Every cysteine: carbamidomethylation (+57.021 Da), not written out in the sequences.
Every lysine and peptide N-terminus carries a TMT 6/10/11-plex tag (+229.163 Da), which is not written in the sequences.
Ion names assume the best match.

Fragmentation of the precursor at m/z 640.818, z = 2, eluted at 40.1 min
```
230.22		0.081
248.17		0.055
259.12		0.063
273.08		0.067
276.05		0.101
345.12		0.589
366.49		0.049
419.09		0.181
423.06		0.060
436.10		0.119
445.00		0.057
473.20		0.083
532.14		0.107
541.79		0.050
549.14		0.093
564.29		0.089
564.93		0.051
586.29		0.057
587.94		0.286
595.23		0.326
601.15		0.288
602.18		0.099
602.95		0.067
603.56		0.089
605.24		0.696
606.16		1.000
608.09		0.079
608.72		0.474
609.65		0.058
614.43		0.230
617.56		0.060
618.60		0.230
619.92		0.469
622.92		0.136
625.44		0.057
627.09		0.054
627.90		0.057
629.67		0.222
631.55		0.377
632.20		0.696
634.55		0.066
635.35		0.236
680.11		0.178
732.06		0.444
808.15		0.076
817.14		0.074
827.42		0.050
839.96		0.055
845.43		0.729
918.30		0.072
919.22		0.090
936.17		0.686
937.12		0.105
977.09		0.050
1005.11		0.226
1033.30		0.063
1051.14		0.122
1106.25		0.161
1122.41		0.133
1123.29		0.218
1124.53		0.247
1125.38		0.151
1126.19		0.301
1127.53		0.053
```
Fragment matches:
- y2, 276.05
- y3, 436.10
- y4, 549.14
- y5, 680.11
- y6, 808.15
- y7, 936.17
- b1, 345.12
- b2, 473.20
- b3, 601.15
- b4, 732.06
- b5, 845.43
- b6, 1005.11
- b7, 1106.25
- y3-NH3, 419.09
- y4-NH3, 532.14
- y7-H2O, 918.30
- y7-NH3, 919.22
- a2, 445.00
- a5, 817.14
- precursor-H2O^2, 631.55
- b3 iso1, 602.18
- y7 iso1, 937.12
Candidate sequences:
- DQQMLCTR (confidence 99%)
Mods: only the fixed ones
Protein match: Dickkopf-related protein 3 (Dkk3, Q9QUN9)
Residues: 173-180

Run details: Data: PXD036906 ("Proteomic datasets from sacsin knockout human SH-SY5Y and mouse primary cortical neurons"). Taxonomy: Mus musculus. Protease used: trypsin. Peptide fragmentation: CID. Expect fragment mass errors of up to 0.5 m/z.